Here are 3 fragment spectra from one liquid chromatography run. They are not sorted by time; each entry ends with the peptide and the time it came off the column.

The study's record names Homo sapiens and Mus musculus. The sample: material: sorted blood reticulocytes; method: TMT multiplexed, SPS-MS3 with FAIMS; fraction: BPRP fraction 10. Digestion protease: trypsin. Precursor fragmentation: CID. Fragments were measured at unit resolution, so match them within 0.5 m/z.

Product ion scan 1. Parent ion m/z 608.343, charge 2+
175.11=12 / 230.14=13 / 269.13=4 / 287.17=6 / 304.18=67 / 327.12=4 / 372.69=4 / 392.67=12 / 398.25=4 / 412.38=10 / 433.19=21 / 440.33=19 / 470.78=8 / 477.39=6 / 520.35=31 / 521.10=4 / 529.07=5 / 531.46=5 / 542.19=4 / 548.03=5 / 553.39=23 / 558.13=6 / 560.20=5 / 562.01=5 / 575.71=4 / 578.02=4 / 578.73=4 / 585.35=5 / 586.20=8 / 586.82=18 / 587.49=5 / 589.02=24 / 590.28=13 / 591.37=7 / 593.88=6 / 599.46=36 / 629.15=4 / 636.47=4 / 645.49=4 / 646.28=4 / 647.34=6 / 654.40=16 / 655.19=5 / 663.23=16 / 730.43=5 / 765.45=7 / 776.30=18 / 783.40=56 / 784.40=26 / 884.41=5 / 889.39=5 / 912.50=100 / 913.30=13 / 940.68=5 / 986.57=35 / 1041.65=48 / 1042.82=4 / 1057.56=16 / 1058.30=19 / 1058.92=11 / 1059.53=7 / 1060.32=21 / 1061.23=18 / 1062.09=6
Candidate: [TMT6plex]-PILTEEER
Posterior probability: 99%
Peak labels:
y1: 175.11
y2-NH3: 287.17
y2: 304.18
b1: 327.12
a2: 412.38
y3: 433.19
b2: 440.33
b3: 553.39
precursor-H2O++: 599.46
b4-H2O: 636.47
b4: 654.40
y5: 663.23
b5-H2O: 765.45
y6: 776.30
b5: 783.40
b5 isotope: 784.40
y7: 889.39
b6: 912.50
b6 isotope: 913.30
b7: 1041.65
b7 isotope: 1042.82
RT (min): 24.8

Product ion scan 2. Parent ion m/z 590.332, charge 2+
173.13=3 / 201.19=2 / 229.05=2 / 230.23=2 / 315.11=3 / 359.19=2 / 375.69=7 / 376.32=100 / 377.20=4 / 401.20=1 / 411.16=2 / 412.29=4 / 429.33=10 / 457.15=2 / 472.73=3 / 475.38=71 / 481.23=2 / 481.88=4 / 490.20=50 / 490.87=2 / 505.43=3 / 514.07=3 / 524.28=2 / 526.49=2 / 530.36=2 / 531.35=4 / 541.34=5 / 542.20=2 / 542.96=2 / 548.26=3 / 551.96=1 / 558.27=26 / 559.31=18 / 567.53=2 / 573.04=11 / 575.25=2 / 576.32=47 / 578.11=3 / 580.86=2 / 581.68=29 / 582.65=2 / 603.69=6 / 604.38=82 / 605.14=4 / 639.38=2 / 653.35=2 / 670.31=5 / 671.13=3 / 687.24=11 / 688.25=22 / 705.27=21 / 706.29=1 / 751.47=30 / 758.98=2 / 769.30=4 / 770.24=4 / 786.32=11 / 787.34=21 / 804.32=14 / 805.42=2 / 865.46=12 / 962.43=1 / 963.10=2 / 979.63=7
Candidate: SINNFEVK[TMT6plex]
Posterior probability: 99%
Peak labels:
a2: 173.13
b2: 201.19
b3: 315.11
y1: 376.32
y1 isotope: 377.20
b4-NH3: 412.29
b4: 429.33
y2: 475.38
y6++: 490.20
a5: 548.26
b5-H2O: 558.27
b5: 576.32
precursor-H2O++: 581.68
y3: 604.38
b6-H2O: 687.24
b6-NH3: 688.25
b6: 705.27
b6 isotope: 706.29
y4: 751.47
b7-H2O: 786.32
b7-NH3: 787.34
b7: 804.32
b7 isotope: 805.42
y5: 865.46
y6: 979.63
RT (min): 26.9

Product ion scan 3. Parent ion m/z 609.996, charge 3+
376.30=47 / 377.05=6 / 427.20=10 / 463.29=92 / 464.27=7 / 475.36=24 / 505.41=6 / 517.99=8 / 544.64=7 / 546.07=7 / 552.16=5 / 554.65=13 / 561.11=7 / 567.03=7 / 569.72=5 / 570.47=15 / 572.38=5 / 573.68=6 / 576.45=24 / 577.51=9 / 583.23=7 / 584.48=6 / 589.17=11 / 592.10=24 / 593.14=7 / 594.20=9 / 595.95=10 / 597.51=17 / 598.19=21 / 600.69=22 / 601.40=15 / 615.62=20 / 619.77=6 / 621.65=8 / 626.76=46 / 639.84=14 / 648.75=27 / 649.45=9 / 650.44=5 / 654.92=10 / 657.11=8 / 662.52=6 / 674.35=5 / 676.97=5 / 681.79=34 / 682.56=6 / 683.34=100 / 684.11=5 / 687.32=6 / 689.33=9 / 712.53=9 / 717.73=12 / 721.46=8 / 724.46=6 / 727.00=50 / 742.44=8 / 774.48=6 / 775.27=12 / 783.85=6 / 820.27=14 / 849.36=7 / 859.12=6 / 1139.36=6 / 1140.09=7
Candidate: NFTTEQVTAM[Oxidation]LLSK[TMT6plex]
Posterior probability: 99%
Peak labels:
y1: 376.30
y2: 463.29
y8++: 554.65
b10++: 570.47
y3: 576.45
y3 isotope: 577.51
b11++: 626.76
b12++ or y10++: 683.34
y4: 689.33
b6: 721.46
b13++: 727.00
y12++: 783.85
b7: 820.27
b10: 1139.36
RT (min): 69.0